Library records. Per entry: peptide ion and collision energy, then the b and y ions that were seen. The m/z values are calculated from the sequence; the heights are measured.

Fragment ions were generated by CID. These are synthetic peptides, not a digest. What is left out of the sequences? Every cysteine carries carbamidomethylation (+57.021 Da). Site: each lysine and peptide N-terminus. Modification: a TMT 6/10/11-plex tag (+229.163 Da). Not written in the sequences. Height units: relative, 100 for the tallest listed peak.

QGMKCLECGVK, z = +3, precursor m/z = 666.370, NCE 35
346.702=2 [y4++], 358.229=16 [b1], 376.276=31 [y1], 415.250=6 [b2], 452.278=10 [b4++], 475.344=9 [y2], 532.366=52 [y3], 546.291=7 [b3], 547.780=2 [y7++], 588.835=34 [b6++],
653.357=100 [b7++], 692.396=49 [y4], 726.409=11 [y8++], 733.372=24 [b8++], 761.883=12 [b9++], 791.930=1 [y9++], 811.417=24 [b10++], 820.440=82 [y10++], 821.439=30 [y5], 903.549=6 [b4],
934.523=10 [y6], 1094.554=7 [y7], 1176.663=16 [b6], 1305.706=3 [b7]

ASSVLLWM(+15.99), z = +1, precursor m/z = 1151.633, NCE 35
388.239=2 [b2], 475.271=6 [b3], 574.340=20 [b4], 687.424=53 [b5], 800.508=100 [b6], 986.587=83 [b7]

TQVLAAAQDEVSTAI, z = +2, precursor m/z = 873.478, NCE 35
558.345=22 [b3], 671.429=56 [b4], 742.466=100 [b5], 813.503=67 [b6], 884.540=33 [b7], 933.452=33 [y9], 1004.490=11 [y10], 1012.599=22 [b8], 1075.527=11 [y11], 1355.737=33 [b11]

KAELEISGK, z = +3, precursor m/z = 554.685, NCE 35
294.218=3 [b1++], 329.736=3 [b2++], 376.276=4 [y1], 394.258=44 [b3++], 433.297=17 [y2], 450.800=12 [b4++], 502.795=4 [y7++], 515.321=100 [b5++], 520.329=45 [y3], 538.313=3 [y8++],
571.863=20 [b6++], 587.428=2 [b1], 615.379=18 [b7++], 633.413=22 [y4], 643.890=4 [b8++], 762.456=11 [y5], 787.508=2 [b3], 875.540=9 [y6], 900.592=1 [b4], 1029.635=3 [b5],
1075.620=2 [y8]

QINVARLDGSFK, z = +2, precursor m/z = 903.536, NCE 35
358.229=9 [b1], 376.276=18 [y1], 471.313=5 [b2], 523.344=7 [y2], 526.309=2 [y7++], 561.827=2 [y8++], 570.340=8 [b8++], 585.356=8 [b3], 598.851=2 [b9++], 610.376=3 [y3],
611.361=2 [y9++], 642.367=1 [b10++], 667.398=99 [y4], 668.383=21 [y10++], 684.424=19 [b4], 715.901=8 [b11++], 724.925=8 [y11++], 755.461=5 [b5], 782.425=7 [y5], 911.562=3 [b6],
1024.646=3 [b7], 1051.610=3 [y7], 1122.647=31 [y8], 1139.673=100 [b8], 1196.695=1 [b9], 1221.715=2 [y9], 1283.727=2 [b10], 1335.758=4 [y10], 1430.795=7 [b11], 1448.842=10 [y11]

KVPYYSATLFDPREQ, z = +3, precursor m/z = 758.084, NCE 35
473.810=1 [b4++], 529.273=69 [y4], 555.342=2 [b5++], 598.858=3 [b6++], 634.376=5 [b7++], 684.900=8 [b8++], 686.497=3 [b2], 741.442=6 [b9++], 791.368=1 [y6], 814.976=4 [b10++],
872.490=100 [b11++]

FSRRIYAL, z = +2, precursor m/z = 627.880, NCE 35
377.239=4 [b1], 388.740=6 [b4++], 445.282=2 [b5++], 464.271=2 [b2], 526.814=20 [b6++], 562.332=68 [b7++], 620.372=100 [b3], 635.388=6 [y5], 878.521=2 [y7]

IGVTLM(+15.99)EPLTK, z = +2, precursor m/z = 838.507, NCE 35
343.254=16 [b1], 376.276=17 [y1], 400.276=16 [b2], 477.323=15 [y2], 499.344=36 [b3], 590.407=2 [y3], 600.392=27 [b4], 687.460=100 [y4], 713.476=33 [b5], 816.503=31 [y5],
860.511=10 [b6], 963.538=18 [y6], 989.554=40 [b7], 1076.622=12 [y7], 1086.607=1 [b8], 1177.670=22 [y8], 1199.691=6 [b9], 1276.738=3 [y9], 1300.738=7 [b10], 1333.760=18 [y10]